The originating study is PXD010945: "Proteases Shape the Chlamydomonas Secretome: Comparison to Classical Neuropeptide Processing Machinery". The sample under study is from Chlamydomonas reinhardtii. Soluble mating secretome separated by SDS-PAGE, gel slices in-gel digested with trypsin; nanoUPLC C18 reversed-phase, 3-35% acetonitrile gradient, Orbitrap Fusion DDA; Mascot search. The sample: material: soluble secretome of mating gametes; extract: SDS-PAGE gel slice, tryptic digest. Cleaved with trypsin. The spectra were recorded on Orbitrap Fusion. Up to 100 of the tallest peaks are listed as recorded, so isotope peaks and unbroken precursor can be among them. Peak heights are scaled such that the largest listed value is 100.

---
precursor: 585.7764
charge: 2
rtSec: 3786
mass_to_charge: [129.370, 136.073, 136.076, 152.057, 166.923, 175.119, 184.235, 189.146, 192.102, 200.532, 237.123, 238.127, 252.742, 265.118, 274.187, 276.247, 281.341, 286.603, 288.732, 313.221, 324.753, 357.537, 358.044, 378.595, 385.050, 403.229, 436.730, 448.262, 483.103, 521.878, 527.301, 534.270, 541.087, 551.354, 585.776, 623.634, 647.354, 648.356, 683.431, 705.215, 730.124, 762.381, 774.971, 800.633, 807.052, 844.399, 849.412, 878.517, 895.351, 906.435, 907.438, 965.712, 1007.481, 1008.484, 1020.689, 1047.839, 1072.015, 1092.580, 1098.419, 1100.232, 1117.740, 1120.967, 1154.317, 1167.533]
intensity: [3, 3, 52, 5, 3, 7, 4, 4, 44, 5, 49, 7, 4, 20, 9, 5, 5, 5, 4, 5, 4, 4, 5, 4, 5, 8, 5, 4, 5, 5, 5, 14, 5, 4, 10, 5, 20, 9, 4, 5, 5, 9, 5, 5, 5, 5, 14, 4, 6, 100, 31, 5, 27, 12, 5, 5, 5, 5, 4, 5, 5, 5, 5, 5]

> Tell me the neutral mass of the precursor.
1169.538 Da [(m/z − 1.00728) × 2].

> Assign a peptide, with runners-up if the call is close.
YTGSDLMEVR
Certainty: 0.99

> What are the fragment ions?
imm. Y 136.08; y1 175.12; a2 237.12; a2 13C 238.13; b2 265.12; y2 274.19; y3 403.23; y4 534.27; precursor²⁺ 585.78; y5 647.35; y5 13C 648.36; y6 762.38; y7 849.41; y8 906.44; y8 13C 907.44; y9 1007.48; y9 13C 1008.48